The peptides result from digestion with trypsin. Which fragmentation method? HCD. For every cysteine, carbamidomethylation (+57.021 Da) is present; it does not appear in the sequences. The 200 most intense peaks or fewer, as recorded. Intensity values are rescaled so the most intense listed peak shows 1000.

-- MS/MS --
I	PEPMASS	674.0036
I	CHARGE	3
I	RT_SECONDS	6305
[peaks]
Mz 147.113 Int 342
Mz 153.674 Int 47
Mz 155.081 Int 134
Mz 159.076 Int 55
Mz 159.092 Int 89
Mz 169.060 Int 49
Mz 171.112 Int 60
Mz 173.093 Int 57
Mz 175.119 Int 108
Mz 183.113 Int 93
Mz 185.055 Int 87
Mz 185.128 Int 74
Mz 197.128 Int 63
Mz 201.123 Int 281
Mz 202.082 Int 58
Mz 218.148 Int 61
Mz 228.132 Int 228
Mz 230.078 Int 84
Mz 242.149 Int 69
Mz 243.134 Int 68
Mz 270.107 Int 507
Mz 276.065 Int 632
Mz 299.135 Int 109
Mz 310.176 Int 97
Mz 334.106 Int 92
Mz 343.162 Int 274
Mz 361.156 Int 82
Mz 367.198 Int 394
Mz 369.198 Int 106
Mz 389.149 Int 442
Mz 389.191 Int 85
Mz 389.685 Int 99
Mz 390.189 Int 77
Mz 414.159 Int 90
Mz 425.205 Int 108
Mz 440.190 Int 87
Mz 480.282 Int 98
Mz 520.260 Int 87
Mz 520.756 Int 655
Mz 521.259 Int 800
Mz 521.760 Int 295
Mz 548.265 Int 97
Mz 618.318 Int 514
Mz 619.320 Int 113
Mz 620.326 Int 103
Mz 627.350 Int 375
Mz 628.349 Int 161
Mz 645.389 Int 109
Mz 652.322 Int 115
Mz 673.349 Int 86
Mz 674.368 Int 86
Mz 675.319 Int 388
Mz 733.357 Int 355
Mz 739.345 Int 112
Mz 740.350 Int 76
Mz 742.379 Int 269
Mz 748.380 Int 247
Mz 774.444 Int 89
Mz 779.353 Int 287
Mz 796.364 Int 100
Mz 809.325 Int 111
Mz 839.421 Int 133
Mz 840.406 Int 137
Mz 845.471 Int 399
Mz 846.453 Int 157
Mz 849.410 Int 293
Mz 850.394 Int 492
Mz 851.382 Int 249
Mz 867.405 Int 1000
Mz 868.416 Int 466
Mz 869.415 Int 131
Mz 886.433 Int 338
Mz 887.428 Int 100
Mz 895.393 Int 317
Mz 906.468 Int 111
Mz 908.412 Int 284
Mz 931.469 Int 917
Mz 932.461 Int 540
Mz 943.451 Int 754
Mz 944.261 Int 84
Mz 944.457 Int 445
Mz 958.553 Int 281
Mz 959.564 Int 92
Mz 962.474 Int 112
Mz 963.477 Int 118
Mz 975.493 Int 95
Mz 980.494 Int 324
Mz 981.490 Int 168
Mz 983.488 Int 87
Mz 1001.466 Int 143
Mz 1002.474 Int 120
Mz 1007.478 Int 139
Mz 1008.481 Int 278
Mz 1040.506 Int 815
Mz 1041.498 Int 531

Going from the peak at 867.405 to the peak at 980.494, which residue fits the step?
A difference of 113.089 is observed; it matches leucine or isoleucine (L/I), residue mass 113.084.

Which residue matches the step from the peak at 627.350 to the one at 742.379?
Gap of 115.029 observed, consistent with residue mass 115.027 for asparagine (N) with deamidation.

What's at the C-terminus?
Lysine, written K.

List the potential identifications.
QIWHSSGAIPGGSN(deam)FIGYK - 99%

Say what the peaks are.
y1 (147.113); y2 (310.176); y3 (367.198); y4 (480.282); y5 (627.350); y6 (742.379); y8 (886.433); y9 (943.451); y10 (1040.506); y10++ (520.756); b2 (242.149); b5 (652.322); b6 (739.345); b8 (867.405); b9 (980.494); b4-NH3 (548.265); b7-NH3 (779.353); b7-H2O++ (389.685); b8-H2O++ (425.205); b9-NH3 (963.477); a8 (839.421); internal PG (155.081); internal IG (171.112); internal AI (185.128); internal GGS (202.082); internal PGGS (299.135); internal PGGSN(deam) (414.159); immonium W (159.092); b7-H2O++ iso1 (390.189); y10++ iso1 (521.259); y10++ iso2 (521.760); y5 iso1 (628.349); b6 iso1 (740.350); b8 iso1 (868.416); b8 iso2 (869.415); y8 iso1 (887.428); y9 iso1 (944.457); b9 iso1 (981.490)

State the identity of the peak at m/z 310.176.
What appears at m/z 310.176 is y2, namely the last 2 residues (YK), charge 1+.

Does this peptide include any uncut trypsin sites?
No.

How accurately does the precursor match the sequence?
Using the theoretical m/z of 674.0023, one obtains an error of +2.0 ppm.

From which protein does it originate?
Peptide ABC transporter substrate-binding protein (B9G79_16565, A0A1Z3NDN3, Bdellovibrio bacteriovorus), residues 395 to 413.